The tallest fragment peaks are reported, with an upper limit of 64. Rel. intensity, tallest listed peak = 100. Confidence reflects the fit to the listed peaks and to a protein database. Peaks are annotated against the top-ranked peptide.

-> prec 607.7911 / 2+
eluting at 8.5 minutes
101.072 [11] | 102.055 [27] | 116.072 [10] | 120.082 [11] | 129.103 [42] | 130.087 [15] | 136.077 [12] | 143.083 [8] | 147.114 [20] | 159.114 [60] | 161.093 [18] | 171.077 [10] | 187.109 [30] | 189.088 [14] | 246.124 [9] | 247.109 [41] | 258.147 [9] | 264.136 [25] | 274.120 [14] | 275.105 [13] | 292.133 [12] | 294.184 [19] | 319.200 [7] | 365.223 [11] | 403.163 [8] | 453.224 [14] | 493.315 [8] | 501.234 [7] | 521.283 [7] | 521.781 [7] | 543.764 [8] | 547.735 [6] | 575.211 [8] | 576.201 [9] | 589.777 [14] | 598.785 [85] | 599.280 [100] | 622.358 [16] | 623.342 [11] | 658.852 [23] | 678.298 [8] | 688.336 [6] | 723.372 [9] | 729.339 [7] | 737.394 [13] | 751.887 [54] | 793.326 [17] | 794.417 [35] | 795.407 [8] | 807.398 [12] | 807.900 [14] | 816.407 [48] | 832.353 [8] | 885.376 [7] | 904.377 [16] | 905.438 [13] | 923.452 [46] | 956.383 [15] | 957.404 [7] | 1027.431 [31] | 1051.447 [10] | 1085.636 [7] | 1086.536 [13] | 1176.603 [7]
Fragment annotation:
y1	147.114
y2	294.184
y3	365.223
y4	493.315
y5	622.358
y6	737.394
y7	794.417
y8	923.452
y9	1086.536
y9²⁺	543.764
b2	292.133
y1-H2O	129.103
y1-NH3	130.087
y8-H2O	905.438
y8-H2O²⁺	453.224
b2-H2O	274.120
b2-NH3	275.105
b3-H2O	403.163
b5-H2O	575.211
b5-NH3	576.201
b7-H2O	832.353
b8-NH3	904.377
b9-NH3	1051.447
a1	101.072
a2	264.136
parent-H2O²⁺	598.785
parent-NH3²⁺	599.280
immonium E	102.055
immonium F	120.082
immonium Y	136.077
Assignment: QYEGDEKAFK
Match probability: 0.99
Molecular formula: C54H79N13O19
Theoretical neutral mass: 1213.5615 Da
Backbone bonds with an ion: 9 of 9
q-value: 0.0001
Residues whose order the peaks leave open: none
Probable second peptide in the scan: SVAYDDEDTAK (2+), giving b2 187.109, b3 258.147, y3 319.200, y6 678.298, y7 793.326, y9 1027.431

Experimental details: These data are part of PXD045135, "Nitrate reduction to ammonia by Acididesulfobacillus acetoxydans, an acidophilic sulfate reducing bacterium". Organism: Acididesulfobacillus acetoxydans. The digest was prepared with trypsin. Instrument used: Orbitrap Exploris 480. Fragmentation used: HCD.